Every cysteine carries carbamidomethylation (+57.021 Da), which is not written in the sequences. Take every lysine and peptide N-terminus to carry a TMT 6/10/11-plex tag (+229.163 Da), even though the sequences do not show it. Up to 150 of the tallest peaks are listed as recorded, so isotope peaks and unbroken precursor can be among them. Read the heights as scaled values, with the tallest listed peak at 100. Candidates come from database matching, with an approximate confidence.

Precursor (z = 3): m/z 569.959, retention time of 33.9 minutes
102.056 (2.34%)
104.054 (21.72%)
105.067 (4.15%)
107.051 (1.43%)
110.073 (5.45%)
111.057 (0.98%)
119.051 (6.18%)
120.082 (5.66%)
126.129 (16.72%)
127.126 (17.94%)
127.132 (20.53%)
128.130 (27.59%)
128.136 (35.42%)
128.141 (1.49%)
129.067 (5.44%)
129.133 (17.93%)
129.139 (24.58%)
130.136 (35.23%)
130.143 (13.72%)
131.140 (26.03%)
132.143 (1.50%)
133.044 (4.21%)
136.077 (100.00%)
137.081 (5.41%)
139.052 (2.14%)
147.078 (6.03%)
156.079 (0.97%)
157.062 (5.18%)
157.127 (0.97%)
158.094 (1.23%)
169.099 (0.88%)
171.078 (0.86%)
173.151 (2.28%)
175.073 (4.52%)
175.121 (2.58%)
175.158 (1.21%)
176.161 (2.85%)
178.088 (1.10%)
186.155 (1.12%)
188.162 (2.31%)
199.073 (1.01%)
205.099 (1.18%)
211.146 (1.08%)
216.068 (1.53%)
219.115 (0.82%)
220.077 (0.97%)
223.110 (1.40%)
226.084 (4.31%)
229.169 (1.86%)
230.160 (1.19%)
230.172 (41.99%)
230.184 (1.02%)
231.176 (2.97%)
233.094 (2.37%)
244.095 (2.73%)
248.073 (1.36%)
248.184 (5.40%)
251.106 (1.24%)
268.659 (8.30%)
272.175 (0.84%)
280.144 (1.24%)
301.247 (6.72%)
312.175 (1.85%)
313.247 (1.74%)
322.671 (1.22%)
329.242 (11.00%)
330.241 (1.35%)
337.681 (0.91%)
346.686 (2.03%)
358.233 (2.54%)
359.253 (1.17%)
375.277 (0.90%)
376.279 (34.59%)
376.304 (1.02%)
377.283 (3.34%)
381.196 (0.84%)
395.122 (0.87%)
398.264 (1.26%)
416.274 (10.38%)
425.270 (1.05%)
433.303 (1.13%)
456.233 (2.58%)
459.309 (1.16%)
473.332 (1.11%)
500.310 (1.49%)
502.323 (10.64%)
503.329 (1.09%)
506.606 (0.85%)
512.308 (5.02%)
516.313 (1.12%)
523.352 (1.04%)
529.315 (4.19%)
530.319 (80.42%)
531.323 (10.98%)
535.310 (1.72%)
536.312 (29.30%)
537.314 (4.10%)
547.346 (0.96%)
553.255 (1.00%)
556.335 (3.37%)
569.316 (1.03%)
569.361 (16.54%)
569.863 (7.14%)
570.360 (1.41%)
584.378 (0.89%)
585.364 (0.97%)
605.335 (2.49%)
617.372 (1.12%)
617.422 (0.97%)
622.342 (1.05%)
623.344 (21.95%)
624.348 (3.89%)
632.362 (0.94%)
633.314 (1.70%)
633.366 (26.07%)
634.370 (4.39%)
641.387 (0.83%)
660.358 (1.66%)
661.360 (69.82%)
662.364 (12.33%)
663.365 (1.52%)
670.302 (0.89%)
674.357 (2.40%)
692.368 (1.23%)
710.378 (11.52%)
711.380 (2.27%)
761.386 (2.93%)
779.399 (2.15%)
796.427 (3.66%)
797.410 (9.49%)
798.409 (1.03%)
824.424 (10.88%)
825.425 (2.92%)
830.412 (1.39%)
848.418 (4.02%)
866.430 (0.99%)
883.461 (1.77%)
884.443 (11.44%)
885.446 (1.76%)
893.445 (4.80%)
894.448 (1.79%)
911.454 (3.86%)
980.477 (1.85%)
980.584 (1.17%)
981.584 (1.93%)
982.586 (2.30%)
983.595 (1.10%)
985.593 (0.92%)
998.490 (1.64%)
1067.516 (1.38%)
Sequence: VSNMYSSSSCK, probability 0.99
Modifications: only the fixed ones
Chemical formula: C65[13C]8H120N16[15N]2O24S2
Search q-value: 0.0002
Residues the ladder does not order: none
Peak annotations:
  104.05 imm(M)
  126.13 tag reporter
  127.13 tag reporter
  127.13 tag reporter
  128.13 tag reporter
  128.14 tag reporter
  128.14 tag reporter
  129.13 tag reporter
  129.14 tag reporter
  130.14 tag reporter
  130.14 tag reporter
  131.14 tag reporter
  132.14 tag reporter M+1
  133.04 imm(C(cam))
  136.08 imm(Y)
  137.08 imm(Y) M+1
  147.08 internal-SS-CO
  157.06 internal-SS-H2O
  175.07 internal-SS
  220.08 internal-SC-CO
  223.11 internal-YS-CO
  230.17 whole tag
  231.18 whole tag M+1
  233.09 internal-YS-H2O
  248.07 internal-SC
  251.11 internal-YS
  268.66 y2++
  301.25 a1
  312.18 y3++
  329.24 b1
  346.69 y4-H2O++
  359.25 y1-NH3
  376.28 y1
  377.28 y1 M+1
  398.26 b2-H2O
  416.27 b2
  502.32 a3
  503.33 a3 M+1
  512.31 b3-H2O
  530.32 b3
  531.32 b3 M+1
  536.31 y2
  537.31 y2 M+1
  605.34 y3-H2O
  623.34 y3
  624.35 y3 M+1
  633.37 a4
  634.37 a4 M+1
  661.36 b4
  662.36 b4 M+1
  663.37 b4 M+2
  692.37 y4-H2O
  710.38 y4
  711.38 y4 M+1
  779.40 y5-H2O
  796.43 a5
  797.41 y5
  798.41 y5 M+1
  824.42 b5
  825.43 b5 M+1
  866.43 y6-H2O
  883.46 a6
  884.44 y6
  885.45 y6 M+1
  893.45 b6-H2O
  894.45 b6-H2O M+1
  911.45 b6
  980.48 b7-H2O
  998.49 b7
  1067.52 b8-H2O

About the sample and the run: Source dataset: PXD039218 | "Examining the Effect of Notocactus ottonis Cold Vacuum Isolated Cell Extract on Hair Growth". Digested with trypsin. Note that the data were acquired on Q Exactive with HCD fragmentation.